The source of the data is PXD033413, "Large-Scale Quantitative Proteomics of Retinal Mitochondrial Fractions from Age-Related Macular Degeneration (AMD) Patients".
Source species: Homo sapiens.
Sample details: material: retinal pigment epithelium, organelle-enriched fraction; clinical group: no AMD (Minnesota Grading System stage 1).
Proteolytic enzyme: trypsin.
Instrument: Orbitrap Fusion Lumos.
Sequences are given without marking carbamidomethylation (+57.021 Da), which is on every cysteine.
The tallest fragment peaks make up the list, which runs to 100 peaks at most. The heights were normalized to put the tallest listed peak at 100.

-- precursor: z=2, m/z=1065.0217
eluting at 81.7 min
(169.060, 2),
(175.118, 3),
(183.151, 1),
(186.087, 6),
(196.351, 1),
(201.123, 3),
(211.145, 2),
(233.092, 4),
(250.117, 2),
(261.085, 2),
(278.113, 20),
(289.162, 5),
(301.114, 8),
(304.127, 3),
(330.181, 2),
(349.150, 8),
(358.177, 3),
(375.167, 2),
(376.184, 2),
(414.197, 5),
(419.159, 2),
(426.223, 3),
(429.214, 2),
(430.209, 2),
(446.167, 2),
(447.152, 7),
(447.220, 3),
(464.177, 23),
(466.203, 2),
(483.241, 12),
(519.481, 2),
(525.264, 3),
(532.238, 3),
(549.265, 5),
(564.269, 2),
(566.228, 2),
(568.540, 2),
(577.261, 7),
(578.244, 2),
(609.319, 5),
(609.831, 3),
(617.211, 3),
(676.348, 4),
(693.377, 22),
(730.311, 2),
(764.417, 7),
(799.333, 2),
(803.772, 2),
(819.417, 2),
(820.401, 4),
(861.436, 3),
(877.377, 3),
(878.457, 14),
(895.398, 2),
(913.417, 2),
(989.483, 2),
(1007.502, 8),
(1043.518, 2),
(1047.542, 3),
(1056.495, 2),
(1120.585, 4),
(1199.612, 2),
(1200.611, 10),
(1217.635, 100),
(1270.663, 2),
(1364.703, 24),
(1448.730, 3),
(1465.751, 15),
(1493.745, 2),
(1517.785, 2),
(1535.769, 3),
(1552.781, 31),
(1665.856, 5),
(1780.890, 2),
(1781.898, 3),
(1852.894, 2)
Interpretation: YNADISTFPLENAPIGHNR
ID confidence: confident, 99%
Formula: C94H141N27O30
Cleavages seen: 16 of 18
Protein: 5,6-dihydroxyindole-2-carboxylic acid oxidase (TYRP1, P17643)
Measured neutral mass: 2128.029 Da
Annotation:
175.118 → y1
289.162 → y2
426.223 → y3
483.241 → y4
693.377 → y6
764.417 → y7
878.457 → y8
1007.502 → y9
1120.585 → y10
1217.635 → y11
609.319 → y11++
1364.703 → y12
1465.751 → y13
1552.781 → y14
1665.856 → y15
1780.890 → y16
278.113 → b2
349.150 → b3
464.177 → b4
577.261 → b5
676.348 → y6-NH3
861.436 → y8-NH3
989.483 → y9-H2O
1200.611 → y11-NH3
1448.730 → y13-NH3
1535.769 → y14-NH3
261.085 → b2-NH3
446.167 → b4-H2O
447.152 → b4-NH3
250.117 → a2
549.265 → a5
186.087 → int(NA)
201.123 → int(IS)
211.145 → int(PL)
301.114 → int(NAD)
414.197 → int(NADI)
525.264 → int(PLENA)
1781.898 → y16 isotope